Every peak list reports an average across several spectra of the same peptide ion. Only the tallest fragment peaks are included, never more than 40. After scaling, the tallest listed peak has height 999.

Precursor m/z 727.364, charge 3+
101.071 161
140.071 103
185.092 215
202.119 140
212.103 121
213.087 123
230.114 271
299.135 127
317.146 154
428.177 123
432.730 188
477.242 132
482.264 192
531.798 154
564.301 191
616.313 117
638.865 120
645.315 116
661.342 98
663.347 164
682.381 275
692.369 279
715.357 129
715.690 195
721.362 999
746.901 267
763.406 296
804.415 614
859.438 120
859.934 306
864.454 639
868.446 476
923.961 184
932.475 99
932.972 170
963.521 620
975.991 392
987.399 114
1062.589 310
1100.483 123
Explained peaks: 721.362 [parent-H2O^3], 864.454 [y8], 963.521 [y9], 804.415 [y15^2], 868.446 [y16^2], 975.991 [y18^2], 1062.589 [y10], 859.934 [y16-NH3^2], 763.406 [y7], 692.369 [y6], 682.381 [y13^2], 230.114 [b2], 746.901 [y14^2], 482.264 [y9^2], 432.730 [y8^2], 923.961 [y17-NH3^2], 932.972 [y17^2 M+1], 101.071 [a1], 531.798 [y10^2], 317.146 [b3], 202.119 [a2], 477.242 [y4], 299.135 [b3-H2O], 1100.483 [b10-H2O], 213.087 [b2-NH3], 428.177 [b4-NH3], 212.103 [b2-H2O], 859.438 [y16-H2O^2], 638.865 [y12^2], 987.399 [b9-H2O], 932.475 [y17^2]
Putative IDs: {"QTSQQDESTLVVTASKQSSR": "secure, 99%"}
Mods: none
Chemical formula: C87H150N28O37
Monoisotopic mass: 2179.0717 Da
Cleavages seen: 13 of 19

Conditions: This sample is of Escherichia coli origin. Tandem mass spectra were obtained by HCD.